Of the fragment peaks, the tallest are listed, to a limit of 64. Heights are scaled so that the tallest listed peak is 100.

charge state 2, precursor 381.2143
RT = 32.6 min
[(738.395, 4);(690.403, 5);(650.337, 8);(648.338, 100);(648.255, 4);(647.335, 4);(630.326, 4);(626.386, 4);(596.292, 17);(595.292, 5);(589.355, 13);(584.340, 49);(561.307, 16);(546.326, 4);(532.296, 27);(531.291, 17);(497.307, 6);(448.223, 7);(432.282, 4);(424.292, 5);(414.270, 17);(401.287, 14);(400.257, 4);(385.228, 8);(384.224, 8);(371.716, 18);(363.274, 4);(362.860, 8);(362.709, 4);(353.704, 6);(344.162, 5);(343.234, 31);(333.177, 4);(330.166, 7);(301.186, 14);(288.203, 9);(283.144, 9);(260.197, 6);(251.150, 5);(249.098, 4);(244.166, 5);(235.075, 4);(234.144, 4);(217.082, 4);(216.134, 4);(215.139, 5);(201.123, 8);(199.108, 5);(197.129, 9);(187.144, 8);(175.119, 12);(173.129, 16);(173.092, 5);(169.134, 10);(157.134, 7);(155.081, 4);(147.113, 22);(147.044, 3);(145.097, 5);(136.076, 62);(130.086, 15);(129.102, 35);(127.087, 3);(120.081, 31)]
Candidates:
#1 ISM[Oxidation]APVK (98%)
Elemental formula: C33H60N8O10S; Precursor error: -1.7 ppm; Cleavages seen: 5 of 6; Source protein: Secreted aspartic protease 5 (SAP5, P43094); Position in protein: 401-407; Protein's organism: Candida albicans; Observed mass: 760.414 Da
Annotated peaks: 648.338 y6, 584.340 y6-CH4SO, 129.102 y1-H2O, 343.234 y3, 147.113 y1, 414.270 y4, 561.307 y5, 173.129 a2, 130.086 y1-NH3, 201.123 b2, 497.307 y5-CH4SO, 630.326 y6-H2O

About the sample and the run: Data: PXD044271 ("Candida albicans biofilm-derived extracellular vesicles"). In terms of species, the sample is from Candida albicans. Sample details: strain: SC5314; material: biofilm-derived extracellular vesicles; medium: RPMI 1640 with HEPES; time: 48 h biofilm growth. The protease used was trypsin. Instrument | Q Exactive HF.